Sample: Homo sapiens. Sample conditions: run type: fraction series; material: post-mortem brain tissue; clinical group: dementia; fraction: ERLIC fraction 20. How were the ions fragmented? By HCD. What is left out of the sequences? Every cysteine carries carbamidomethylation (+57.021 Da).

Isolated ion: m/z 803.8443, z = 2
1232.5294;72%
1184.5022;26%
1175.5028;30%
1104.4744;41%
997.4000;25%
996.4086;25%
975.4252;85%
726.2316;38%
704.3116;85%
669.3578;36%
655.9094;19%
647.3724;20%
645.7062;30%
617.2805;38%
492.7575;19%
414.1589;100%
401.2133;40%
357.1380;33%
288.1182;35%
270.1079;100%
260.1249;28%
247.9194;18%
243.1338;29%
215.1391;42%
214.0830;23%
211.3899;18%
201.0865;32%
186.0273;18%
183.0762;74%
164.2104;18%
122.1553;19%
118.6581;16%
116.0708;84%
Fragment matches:
116.0708 y1+ +P
401.2133 y3+ +RE
617.2805 y5+ +SE
704.3116 y6+ +S
975.4252 y9+ +GDV
1104.4744 y10+ +E
1175.5028 y11+ +A
1232.5294 y12+ +G
201.0865 b2+ +[Acetyl]-SA
288.1182 b3+ +S
183.0762 b2-H2O+
270.1079 b3-H2O+
357.1380 b4-H2O+
414.1589 b5-H2O+
260.1249 a3+
Top hit: [Acetyl]-SASSGAEGDVSSEREP
Certainty: confident
Modified residues: acetylation on the N-terminus | Theoretical neutral mass: 1605.6754 Da | Explained intensity: 67% | Backbone bonds with an ion: 10 of 15 | Observed mass: 1605.674 Da